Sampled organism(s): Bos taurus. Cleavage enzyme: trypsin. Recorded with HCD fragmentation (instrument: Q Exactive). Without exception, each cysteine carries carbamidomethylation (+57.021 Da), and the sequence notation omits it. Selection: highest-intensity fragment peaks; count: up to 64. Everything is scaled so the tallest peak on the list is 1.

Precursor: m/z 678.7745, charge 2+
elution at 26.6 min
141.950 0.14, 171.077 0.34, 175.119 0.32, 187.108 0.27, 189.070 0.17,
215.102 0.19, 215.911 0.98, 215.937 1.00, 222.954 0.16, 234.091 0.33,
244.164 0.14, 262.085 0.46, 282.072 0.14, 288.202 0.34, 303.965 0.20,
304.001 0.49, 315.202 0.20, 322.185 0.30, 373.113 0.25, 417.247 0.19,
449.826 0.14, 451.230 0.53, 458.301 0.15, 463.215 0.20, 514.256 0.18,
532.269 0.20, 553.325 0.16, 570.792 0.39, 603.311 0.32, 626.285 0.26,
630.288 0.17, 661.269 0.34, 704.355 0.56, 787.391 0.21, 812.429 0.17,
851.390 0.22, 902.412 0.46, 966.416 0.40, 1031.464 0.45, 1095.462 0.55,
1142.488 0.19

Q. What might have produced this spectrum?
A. CTEDM(+15.99)TADELR, probability 0.99

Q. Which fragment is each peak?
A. 704.355 -> y6, 1095.462 -> y9, 262.085 -> b2, 1031.464 -> y9-CH4SO, 966.416 -> y8, 288.202 -> y2, 234.091 -> a2, 175.119 -> y1, 603.311 -> y5, 373.113 -> b3-H2O, 851.390 -> y7, 787.391 -> y7-CH4SO, 532.269 -> y4, 417.247 -> y3, 514.256 -> y4-H2O

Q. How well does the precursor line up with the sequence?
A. +0.8 ppm, based on a calculated m/z of 678.7739.

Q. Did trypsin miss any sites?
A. Count: 0.

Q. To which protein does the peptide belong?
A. TAR DNA-binding protein 43 (TARDBP, G3MX91), residues 198 to 208.